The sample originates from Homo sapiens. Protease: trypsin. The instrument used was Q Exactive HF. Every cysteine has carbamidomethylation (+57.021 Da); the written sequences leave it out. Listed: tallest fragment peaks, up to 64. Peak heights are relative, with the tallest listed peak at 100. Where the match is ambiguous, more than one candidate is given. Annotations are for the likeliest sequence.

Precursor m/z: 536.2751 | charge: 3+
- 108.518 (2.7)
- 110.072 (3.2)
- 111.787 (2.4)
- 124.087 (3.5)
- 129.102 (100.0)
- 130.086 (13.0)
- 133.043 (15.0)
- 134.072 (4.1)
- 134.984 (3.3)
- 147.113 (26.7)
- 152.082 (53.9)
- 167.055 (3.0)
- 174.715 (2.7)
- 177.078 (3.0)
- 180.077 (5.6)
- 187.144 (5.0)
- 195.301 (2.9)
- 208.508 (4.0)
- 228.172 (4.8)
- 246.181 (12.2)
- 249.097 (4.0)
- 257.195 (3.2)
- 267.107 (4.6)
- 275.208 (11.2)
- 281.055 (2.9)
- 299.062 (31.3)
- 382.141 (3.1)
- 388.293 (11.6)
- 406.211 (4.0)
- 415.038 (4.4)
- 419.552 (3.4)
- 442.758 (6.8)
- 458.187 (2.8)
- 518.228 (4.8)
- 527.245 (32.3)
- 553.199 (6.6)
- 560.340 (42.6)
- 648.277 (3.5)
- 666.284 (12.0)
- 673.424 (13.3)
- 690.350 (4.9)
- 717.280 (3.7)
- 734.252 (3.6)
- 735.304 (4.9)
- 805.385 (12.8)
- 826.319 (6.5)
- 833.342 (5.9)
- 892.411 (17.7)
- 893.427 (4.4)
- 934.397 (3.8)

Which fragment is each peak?
y1+ +K	147.113
y2+ +K	275.208
y3+ +L	388.293
y5+ +GD	560.340
y6+ +I	673.424
b2+ +VK	228.172
b7+	833.342
b8+ +T	934.397
y1-H2O+	129.102
y1-NH3+	130.086
imm C(cam)	133.043

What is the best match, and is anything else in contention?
{"VKCNTDDTIGDLKK": 0.99}

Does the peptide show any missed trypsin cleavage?
2 found, after K2 and K13.

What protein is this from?
Ubiquitin-like protein 5 (UBL5, Q9BZL1), residues 16 to 29.